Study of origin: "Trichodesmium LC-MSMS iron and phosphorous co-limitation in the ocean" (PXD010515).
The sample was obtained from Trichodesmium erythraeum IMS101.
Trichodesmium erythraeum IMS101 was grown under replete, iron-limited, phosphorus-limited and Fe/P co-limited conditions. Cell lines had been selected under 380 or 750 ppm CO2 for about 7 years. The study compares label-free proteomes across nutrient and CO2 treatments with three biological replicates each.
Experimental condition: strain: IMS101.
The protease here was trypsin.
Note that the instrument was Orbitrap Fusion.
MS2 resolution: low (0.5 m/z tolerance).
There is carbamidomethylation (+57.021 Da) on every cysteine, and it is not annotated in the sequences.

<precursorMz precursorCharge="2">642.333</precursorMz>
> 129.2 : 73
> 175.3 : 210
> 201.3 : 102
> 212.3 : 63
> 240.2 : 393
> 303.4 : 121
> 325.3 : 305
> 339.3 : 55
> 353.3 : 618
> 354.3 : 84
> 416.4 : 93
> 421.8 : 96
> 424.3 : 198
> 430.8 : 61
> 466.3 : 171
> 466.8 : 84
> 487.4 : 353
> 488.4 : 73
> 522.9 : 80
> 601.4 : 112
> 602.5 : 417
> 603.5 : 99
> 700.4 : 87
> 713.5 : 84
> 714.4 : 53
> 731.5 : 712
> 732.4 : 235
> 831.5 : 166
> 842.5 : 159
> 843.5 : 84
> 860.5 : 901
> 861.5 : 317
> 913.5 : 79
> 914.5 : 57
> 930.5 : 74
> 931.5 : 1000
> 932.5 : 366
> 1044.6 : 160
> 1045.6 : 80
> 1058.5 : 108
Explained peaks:
175.3 → y1
212.3 → a2
240.2 → b2
303.4 → y2
325.3 → a3
353.3 → b3
354.3 → b3 13C
416.4 → y3
421.8 → y7-H2O++
424.3 → b4
430.8 → y7++
466.3 → y8++
487.4 → y4
488.4 → y4 13C
522.9 → y9++
602.5 → y5
603.5 → y5 13C
713.5 → y6-H2O
731.5 → y6
732.4 → y6 13C
842.5 → y7-H2O
860.5 → y7
861.5 → y7 13C
913.5 → y8-H2O
931.5 → y8
932.5 → y8 13C
1044.6 → y9
1045.6 → y9 13C
Top hit: [-17.0265]-QQIAEEDAIKR [0.99]
Molecular formula: C54H90N16O20
Bond coverage: 9 of 10
Organism: Trichodesmium erythraeum